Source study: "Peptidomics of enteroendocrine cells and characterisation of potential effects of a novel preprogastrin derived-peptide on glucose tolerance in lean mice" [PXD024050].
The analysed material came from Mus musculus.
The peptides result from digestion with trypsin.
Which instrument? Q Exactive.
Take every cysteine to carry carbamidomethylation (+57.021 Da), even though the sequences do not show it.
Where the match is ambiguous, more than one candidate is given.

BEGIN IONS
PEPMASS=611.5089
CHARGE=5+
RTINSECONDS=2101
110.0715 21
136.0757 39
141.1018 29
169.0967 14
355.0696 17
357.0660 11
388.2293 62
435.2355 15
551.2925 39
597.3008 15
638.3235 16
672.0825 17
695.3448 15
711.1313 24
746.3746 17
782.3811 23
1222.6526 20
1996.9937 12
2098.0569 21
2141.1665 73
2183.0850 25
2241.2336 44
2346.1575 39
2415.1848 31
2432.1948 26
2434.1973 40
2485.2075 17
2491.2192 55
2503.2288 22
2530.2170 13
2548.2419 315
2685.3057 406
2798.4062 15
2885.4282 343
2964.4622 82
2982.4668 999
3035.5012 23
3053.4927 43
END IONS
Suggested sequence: APSIHGGSGGRGVSVSSTRFVTSSSGSYGGVR
Reliability: 90%
PTMs: none
Elemental formula: C127H205N43O45
Monoisotopic mass: 3052.5075 Da
Precursor error: +0.2 ppm
Matched intensity: 88%
Bonds covered: 13 of 31
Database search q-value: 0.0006
From protein: Keratin, type I cytoskeletal 19 (Krt19, P19001)
Protein positions: 33-64
Species: Mus musculus
Observed mass: 3052.508 Da
Residues whose order the peaks leave open: S8-T22, G29-R32
Peaks accounted for: y4 = 388.23, y5 = 551.29, y6 = 638.32, y7 = 695.34, y8 = 782.38, y25 = 2434.20, y26 = 2491.22, y27 = 2548.24, y28 = 2685.31, y29 = 2798.41, y30 = 2885.43, y31 = 2982.47, y31(5+) = 597.30, b2 = 169.10, b22 = 2098.06, b27 = 2503.23, y27-H2O = 2530.22, y31-H2O = 2964.46, b27-H2O = 2485.21, a2 = 141.10, prec = 3053.49, PSIH internal = 435.24, immonium H = 110.07, immonium Y = 136.08